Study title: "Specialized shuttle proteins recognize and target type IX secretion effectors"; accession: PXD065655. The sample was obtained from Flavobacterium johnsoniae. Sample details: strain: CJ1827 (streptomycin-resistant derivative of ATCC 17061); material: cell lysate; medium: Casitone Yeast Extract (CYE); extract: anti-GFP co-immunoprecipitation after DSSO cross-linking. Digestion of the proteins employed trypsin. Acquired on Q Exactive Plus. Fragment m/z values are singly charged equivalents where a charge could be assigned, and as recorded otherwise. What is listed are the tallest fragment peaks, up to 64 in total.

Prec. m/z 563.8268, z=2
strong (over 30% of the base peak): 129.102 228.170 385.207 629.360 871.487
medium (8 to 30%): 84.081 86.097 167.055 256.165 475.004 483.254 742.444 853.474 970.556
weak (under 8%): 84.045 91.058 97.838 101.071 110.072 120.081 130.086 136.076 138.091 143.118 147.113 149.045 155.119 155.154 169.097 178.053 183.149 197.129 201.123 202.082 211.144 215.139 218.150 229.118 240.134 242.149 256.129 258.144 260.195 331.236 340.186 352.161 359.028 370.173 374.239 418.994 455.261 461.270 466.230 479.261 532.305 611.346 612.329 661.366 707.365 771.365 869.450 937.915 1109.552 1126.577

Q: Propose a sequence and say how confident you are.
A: [Carbamidomethyl]-VVEIPASNLK, fairly high, 85%

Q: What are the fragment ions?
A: 84.045 is E-H2O immonium; 84.081 is K-NH3 immonium; 86.097 is L/I immonium; 129.102 is a1; 130.086 is y1-NH3; 147.113 is y1; 169.097 is int. PA; 183.149 is int. IP-CO; 201.123 is int. VE-CO; 202.082 is int. SN; 211.144 is int. IP; 228.170 is a2; 229.118 is int. VE; 256.129 is int. PAS; 256.165 is b2; 258.144 is y5-NH3++; 260.195 is y2; 340.186 is int. EIP; 370.173 is int. PASN; 374.239 is y3; 385.207 is b3; 461.270 is y4; 483.254 is int. PASNL; 532.305 is y5; 611.346 is y6-H2O; 612.329 is y6-NH3; 629.360 is y6; 742.444 is y7; 853.474 is y8-H2O; 871.487 is y8; 970.556 is y9

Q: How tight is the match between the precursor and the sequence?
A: Calculated m/z: 563.8270; error: -0.3 ppm.